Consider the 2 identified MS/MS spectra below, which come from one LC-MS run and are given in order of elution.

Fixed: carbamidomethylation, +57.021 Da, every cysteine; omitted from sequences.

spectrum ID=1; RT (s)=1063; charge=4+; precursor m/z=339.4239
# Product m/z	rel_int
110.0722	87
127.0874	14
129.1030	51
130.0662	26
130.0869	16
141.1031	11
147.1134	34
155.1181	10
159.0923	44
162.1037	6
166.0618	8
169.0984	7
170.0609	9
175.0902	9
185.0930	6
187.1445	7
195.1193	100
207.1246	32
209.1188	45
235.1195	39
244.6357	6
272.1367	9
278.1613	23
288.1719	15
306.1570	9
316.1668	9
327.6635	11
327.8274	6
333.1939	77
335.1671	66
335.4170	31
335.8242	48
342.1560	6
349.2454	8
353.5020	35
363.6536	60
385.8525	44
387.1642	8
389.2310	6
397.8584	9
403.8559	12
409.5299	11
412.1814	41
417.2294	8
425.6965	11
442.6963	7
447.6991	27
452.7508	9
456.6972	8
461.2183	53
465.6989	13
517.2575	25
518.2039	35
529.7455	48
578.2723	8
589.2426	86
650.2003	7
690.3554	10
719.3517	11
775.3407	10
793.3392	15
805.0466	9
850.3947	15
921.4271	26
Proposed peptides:
* KAPHAMDRDWK | 0.99
Matched intensity: 56% | Cleavages seen: 8 of 10 | Order not shown by the fragments: D7-D9
Marked peaks: 147.11 is y1, 333.19 is y2, 719.35 is y5, 850.39 is y6, 425.70 is y6++, 921.43 is y7, 461.22 is y7++, 529.75 is y8++, 353.50 is y8+++, 578.27 is y9++, 385.85 is y9+++, 409.53 is y10+++, 169.10 is b5+++, 129.10 is y1-H2O, 130.09 is y1-NH3, 316.17 is y2-NH3, 417.23 is b4-NH3, 209.12 is b4-NH3++, 244.64 is b5-NH3++, 335.17 is precursor-NH3++++, 207.12 is internal PH-CO, 235.12 is internal PH, 272.14 is internal DR, 306.16 is internal APH, 387.16 is internal DRD, 518.20 is internal MDRD, 110.07 is immonium H, 159.09 is immonium W, 335.42 is precursor-NH3++++ 13C

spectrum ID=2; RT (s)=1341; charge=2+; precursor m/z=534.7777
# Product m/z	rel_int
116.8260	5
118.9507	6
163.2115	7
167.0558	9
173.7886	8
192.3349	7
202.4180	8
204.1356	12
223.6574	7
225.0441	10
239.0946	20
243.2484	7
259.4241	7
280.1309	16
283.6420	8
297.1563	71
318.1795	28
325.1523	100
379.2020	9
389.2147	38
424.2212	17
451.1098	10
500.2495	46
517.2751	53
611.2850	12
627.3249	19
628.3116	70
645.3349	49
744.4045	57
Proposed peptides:
* [Gln->pyro-Glu]-QNVVQQANGK | 0.99
Matched intensity: 76% | Cleavages seen: 6 of 9 | Order not shown by the fragments: Q1-V3, G9-K10
Marked peaks: 204.14 is y2, 318.18 is y3, 389.21 is y4, 517.28 is y5, 645.33 is y6, 744.40 is y7, 325.15 is b3, 424.22 is b4, 500.25 is y5-NH3, 628.31 is y6-NH3, 297.16 is a3

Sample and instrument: The sample was sourced from Homo sapiens. The technique used to fragment the peptides was HCD.